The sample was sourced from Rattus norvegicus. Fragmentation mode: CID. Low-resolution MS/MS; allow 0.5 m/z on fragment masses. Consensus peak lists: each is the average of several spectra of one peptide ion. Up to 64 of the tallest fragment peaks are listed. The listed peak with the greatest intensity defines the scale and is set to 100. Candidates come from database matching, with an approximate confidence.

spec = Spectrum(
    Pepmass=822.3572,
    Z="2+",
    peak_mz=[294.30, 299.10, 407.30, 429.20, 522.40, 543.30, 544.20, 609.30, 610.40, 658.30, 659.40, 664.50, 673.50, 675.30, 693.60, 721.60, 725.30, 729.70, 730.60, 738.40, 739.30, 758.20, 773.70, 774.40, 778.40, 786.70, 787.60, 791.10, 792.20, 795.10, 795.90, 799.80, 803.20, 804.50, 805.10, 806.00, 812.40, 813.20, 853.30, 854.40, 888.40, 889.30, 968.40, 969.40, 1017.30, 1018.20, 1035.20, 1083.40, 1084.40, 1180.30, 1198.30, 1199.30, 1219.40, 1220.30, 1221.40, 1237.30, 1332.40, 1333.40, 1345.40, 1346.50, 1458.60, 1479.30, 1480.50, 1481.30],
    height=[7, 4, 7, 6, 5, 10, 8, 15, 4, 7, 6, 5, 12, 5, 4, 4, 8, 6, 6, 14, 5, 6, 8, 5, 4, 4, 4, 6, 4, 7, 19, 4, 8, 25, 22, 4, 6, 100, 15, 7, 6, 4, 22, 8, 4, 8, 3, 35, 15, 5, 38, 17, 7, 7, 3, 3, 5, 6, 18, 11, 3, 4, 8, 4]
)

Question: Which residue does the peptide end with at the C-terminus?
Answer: Lysine (K)

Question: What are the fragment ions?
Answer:
294.30	y2
299.10	b3
407.30	y3
429.20	b4-NH3
522.40	y4
543.30	b5-H2O
609.30	y5
610.40	y5 M+1
658.30	b6-H2O
673.50	y11 2+
738.40	y6
739.30	y6 M+1
774.40	b7-NH3
791.10	b7
792.20	b7 M+1
813.20	precursor-H2O 2+
853.30	y7
854.40	y7 M+1
888.40	b8-H2O
968.40	y8
969.40	y8 M+1
1017.30	b9-H2O
1018.20	b9-NH3
1035.20	b9
1083.40	y9
1084.40	y9 M+1
1180.30	y10-H2O
1198.30	y10
1199.30	y10 M+1
1219.40	b11-H2O
1237.30	b11
1332.40	b12-H2O
1333.40	b12-NH3
1345.40	y11
1346.50	y11 M+1
1458.60	y12
1480.50	b13-NH3
1481.30	b13-NH3 M+1

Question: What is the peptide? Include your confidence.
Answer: QGLFDDDDESDLFK 99%